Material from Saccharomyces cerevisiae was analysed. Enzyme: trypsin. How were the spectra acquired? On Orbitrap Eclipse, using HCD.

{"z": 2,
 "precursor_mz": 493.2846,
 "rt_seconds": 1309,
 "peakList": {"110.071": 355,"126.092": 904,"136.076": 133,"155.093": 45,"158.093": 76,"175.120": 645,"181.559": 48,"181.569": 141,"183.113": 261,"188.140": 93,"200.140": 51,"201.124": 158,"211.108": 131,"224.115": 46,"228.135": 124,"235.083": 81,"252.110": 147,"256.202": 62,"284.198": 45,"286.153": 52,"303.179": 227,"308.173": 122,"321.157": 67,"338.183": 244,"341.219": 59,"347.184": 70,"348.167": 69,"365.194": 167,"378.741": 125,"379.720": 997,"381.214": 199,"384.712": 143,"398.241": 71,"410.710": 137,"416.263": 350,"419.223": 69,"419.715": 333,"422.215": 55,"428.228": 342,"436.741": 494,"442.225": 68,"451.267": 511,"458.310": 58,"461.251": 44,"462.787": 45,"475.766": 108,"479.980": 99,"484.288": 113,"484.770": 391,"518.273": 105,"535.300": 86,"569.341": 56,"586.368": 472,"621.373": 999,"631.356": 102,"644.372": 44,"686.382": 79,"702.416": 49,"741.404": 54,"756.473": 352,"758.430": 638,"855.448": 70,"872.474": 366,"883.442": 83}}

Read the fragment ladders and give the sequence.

The precursor, m/z 493.2846 with charge state 2+, has neutral mass 984.555 Da.

y ladder as read from the C-terminus, with water plus a proton (19.018) as the base:
y1 175.120: +156.102 = R
y2 338.183: +163.063 = Y
y3 451.267: +113.084 = L/I
y ion 621.373: +170.106 = perhaps A + V, or G + L/I (order unknown)
y ion 758.430: +137.057 = H
y ion 872.474: +114.044 = N
End of the y ladder to MH+: 113.09 = L/I

b-ion series, N-terminus onward, starting at 1.007 (a proton):
b2 228.135: +227.128 = perhaps A + R, or L/I + N, or Q + V (order unknown)
b3 365.194: +137.059 = H
b ion 535.300: +170.106 = perhaps A + V, or G + L/I (order unknown)
MH+ less water exceeds the last b ion by 432.25, corresponding to an open gap

These singly charged ions give only part of the sequence: LNH[170.106]LYR. I and L are not distinguished.

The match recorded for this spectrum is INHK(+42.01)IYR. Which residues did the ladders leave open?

K(+42.01) accounts for the 170.106 gap (calc. 170.106).
The peptide's calculated mass is 984.550 Da.

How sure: 99%
Fragment assignments: 175.120 -> y1; 338.183 -> y2; 451.267 -> y3; 621.373 -> y4; 758.430 -> y5; 379.720 -> y5 2+; 872.474 -> y6; 436.741 -> y6 2+; 228.135 -> b2; 365.194 -> b3; 535.300 -> b4; 158.093 -> y1-NH3; 321.157 -> y2-NH3; 741.404 -> y5-NH3; 855.448 -> y6-NH3; 428.228 -> y6-NH3 2+; 211.108 -> b2-NH3; 347.184 -> b3-H2O; 348.167 -> b3-NH3; 518.273 -> b4-NH3; 631.356 -> b5-NH3; 200.140 -> a2; 484.770 -> precursor-NH3 2+; 224.115 -> int NH-CO; 252.110 -> int NH; 256.202 -> int K(+42.01)I-CO; 284.198 -> int K(+42.01)I; 308.173 -> int HK(+42.01); 422.215 -> int NHK(+42.01); 110.071 -> imm. H; 126.092 -> imm. K(ac)-NH3; 136.076 -> imm. Y